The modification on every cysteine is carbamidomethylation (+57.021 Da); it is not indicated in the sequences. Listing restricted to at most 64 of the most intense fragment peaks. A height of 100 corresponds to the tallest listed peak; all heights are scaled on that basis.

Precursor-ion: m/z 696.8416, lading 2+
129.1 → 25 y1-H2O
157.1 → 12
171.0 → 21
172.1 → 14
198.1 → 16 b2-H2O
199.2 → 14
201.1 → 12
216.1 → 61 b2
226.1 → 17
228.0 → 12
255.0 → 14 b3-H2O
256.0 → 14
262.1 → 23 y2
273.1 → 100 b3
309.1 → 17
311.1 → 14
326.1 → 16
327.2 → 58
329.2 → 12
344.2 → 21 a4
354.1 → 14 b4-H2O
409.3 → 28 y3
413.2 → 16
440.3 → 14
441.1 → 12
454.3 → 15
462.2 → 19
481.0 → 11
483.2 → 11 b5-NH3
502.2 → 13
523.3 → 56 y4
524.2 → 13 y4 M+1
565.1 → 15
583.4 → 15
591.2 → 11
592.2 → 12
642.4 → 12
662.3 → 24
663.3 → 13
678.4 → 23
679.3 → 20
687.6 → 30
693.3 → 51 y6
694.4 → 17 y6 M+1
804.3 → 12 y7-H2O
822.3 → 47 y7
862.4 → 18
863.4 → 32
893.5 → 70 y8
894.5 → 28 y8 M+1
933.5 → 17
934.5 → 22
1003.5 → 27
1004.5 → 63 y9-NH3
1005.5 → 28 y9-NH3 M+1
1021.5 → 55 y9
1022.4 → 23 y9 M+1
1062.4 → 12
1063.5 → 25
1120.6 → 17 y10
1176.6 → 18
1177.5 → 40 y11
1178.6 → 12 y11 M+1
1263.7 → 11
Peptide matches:
#1 TNGVQAEGINFDK, probability 0.99
PTMs: none
Error: +0.4 ppm
From protein: Fructokinase-2 (FRK2, Q42896)
Residues the ladder does not order: T1-N2, G8-I9, D12-K13

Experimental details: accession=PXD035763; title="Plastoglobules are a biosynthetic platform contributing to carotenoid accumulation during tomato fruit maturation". The sample originates from Solanum lycopersicum. Sample conditions: strain: Micro-Tom; material: fruit plastoglobules. Digestion protease: trypsin. Instrument for these spectra: Orbitrap Exploris 480. Fragment tolerance: 0.5 m/z.